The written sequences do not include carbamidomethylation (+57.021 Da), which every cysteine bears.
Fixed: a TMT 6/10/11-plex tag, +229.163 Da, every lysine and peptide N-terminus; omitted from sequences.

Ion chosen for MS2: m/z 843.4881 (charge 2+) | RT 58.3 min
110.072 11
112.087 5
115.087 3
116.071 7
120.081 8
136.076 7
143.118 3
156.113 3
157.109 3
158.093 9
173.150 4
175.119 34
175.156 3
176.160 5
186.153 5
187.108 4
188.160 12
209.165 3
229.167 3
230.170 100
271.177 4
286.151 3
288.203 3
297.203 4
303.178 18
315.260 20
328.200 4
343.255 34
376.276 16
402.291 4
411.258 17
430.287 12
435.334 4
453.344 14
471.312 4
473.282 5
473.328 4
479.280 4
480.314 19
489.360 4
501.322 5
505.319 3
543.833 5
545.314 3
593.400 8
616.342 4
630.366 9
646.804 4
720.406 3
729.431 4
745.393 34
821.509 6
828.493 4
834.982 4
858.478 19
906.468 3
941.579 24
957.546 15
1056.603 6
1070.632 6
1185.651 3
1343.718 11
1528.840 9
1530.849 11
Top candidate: LSAEDLVLE(me)GAGLR (confidence 0.90)
Mods: methylation on E9
Molecular formula: C71[13C]4H129N18[15N]O24
Error: +3.2 ppm
Intensity explained: 61%
Bonds covered: 11 of 13
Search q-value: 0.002
Source protein: Laminin subunit gamma-1 (Lamc1, P02468)
Protein's organism: Mus musculus
Residues the ladder does not order: G10-G12
Explained peaks:
112.087 imm(R-NH3)
157.109 y1-H2O
158.093 y1-NH3
175.119 y1
230.170 whole tag
271.177 y2-NH3
288.203 y2
315.260 a1
328.200 y3-NH3
343.255 b1
402.291 a2
430.287 b2
473.282 y5
473.328 a3
501.322 b3
616.342 y6
630.366 b4
729.431 y7
745.393 b5
828.493 y8
858.478 b6
941.579 y9
957.546 b7
1056.603 y10
1070.632 b8
1185.651 y11
1343.718 y13

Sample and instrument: Taxon: Mus musculus. Recorded for this sample: strain: C57BL/6 background; material: tibialis anterior muscle; health: mixed: healthy and Duchenne muscular dystrophy models; time: 16 weeks of age; multiplexed genotypes: wild type, mdx, mdx52 (3 mice each); fraction: IEF fraction 35. The proteins had been digested by trypsin. Fragmentation: HCD; instrument: Q Exactive.